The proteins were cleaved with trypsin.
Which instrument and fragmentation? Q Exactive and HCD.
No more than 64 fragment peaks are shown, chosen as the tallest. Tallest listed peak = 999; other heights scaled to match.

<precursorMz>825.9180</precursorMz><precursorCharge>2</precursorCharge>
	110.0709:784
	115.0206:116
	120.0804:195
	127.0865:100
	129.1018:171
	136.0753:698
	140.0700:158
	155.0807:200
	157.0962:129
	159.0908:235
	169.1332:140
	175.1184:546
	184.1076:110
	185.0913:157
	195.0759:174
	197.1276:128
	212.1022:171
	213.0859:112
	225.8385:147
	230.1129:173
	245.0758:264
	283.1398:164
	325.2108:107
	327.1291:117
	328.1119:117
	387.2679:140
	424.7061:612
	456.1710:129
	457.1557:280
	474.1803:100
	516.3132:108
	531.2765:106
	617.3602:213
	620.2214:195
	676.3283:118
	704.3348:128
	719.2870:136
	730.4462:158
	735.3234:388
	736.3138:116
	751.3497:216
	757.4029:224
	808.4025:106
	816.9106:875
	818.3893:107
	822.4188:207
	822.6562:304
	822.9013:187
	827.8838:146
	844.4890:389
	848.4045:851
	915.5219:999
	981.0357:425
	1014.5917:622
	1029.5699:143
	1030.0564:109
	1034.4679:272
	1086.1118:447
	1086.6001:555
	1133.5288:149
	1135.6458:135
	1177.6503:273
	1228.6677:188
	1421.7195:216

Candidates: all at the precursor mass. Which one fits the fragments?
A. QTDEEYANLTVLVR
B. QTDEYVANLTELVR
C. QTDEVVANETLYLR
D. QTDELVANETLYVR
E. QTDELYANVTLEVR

B
The b and y ion matches total 6 for A, 14 for B, 5 for C, 5 for D and 8 for E.

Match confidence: confident
Ions assigned:
| m/z | ion |
|---|---|
| 136.0753 | imm. Y |
| 175.1184 | y1 |
| 212.1022 | b2-18 |
| 213.0859 | b2-17 |
| 230.1129 | b2 |
| 245.0758 | internal DE |
| 327.1291 | b3-18 |
| 328.1119 | b3-17 |
| 387.2679 | y3 |
| 456.1710 | b4-18 |
| 457.1557 | b4-17 |
| 474.1803 | b4 |
| 516.3132 | y4 |
| 617.3602 | y5 |
| 620.2214 | b5-17 |
| 719.2870 | b6-17 |
| 730.4462 | y6 |
| 736.3138 | b6 |
| 816.9106 | prec-18^2 |
| 844.4890 | y7 |
| 915.5219 | y8 |
| 1014.5917 | y9 |
| 1034.4679 | b9 |
| 1177.6503 | y10 |
| 1421.7195 | y12 |